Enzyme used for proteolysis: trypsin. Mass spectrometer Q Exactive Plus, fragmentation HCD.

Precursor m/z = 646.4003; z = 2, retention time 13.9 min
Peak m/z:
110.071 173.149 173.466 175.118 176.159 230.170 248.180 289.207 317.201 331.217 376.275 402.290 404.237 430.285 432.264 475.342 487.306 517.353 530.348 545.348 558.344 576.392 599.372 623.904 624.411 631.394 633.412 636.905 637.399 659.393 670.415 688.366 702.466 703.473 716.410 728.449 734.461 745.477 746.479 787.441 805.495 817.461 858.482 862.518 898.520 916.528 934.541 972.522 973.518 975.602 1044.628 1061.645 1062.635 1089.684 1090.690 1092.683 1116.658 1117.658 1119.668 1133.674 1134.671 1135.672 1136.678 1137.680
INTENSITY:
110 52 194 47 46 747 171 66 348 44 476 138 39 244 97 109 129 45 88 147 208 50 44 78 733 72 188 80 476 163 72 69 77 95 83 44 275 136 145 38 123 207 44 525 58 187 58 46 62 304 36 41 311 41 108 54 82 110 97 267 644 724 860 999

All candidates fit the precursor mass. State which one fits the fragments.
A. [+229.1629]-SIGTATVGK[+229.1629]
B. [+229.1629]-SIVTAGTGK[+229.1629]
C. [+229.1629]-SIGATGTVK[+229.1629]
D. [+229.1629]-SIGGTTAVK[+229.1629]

C, i.e. [+229.1629]-SIGATGTVK[+229.1629].

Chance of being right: 0.99
Marked peaks: tag ion at 230.17, a1 at 289.21, b1 at 317.20, y1 at 376.28, a2 at 402.29, b2 at 430.29, y2 at 475.34, b3 at 487.31, a4 at 530.35, b4 at 558.34, y3 at 576.39, a5 at 631.39, y4 at 633.41, prec-H2O++ at 637.40, b5 at 659.39, b6 at 716.41, y5 at 734.46, y6 at 805.50, b7 at 817.46, y7 at 862.52, b8-H2O at 898.52, b8 at 916.53, y8 at 975.60